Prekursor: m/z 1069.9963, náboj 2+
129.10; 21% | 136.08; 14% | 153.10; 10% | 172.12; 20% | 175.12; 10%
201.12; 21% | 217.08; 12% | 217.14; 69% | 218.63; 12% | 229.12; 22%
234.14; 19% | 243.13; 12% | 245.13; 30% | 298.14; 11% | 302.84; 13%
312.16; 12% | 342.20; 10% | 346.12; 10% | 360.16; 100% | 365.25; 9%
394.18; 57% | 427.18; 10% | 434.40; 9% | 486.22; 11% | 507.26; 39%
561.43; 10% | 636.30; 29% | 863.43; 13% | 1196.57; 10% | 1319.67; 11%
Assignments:
* 234.14 = y_2 +SK
* 394.18 = y_3 +C[+57.0215]
* 507.26 = y_4 +I
* 636.30 = y_5 +E
* 863.43 = y_7 +NI
* 245.13 = b_2 +MI
* 360.16 = b_3 +D
* 129.10 = y_1-H2O
* 217.14 = a_2
* 201.12 = int. LS
* 217.08 = int. SE
* 229.12 = int. ID
* 243.13 = int. LE
* 342.20 = int. IDL
* 346.12 = int. SEE
* 486.22 = int. LEEN
Rank 1: MIDLSEESLEENIEIC[+57.0215]SK
Conf.: high, 90%
Modifications: carbamidomethylation on C16; Precursor error: +1.0 ppm; Share of listed intensity explained: 75%; Protein match: Fructose-bisphosphate aldolase (fbaA, B4EUH9); Residues: 143-160; Species: Proteus mirabilis; Cleavage: one end was not made by the enzyme; Order not shown by the fragments: M1-I2, L4-E11, N12-I13, S17-K18

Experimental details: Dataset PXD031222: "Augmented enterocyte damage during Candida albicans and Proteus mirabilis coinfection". Species in the dataset: Candida albicans and Proteus mirabilis HI4320. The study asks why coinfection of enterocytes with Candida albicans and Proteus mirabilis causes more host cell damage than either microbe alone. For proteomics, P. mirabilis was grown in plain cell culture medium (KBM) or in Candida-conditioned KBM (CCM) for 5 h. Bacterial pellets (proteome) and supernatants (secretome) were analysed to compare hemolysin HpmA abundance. Sample details: strain: HI4320; medium: KBM cell culture medium; treatment: none (unconditioned medium); time: 5 h. The digesting enzyme was trypsin. Spectra from Q Exactive HF.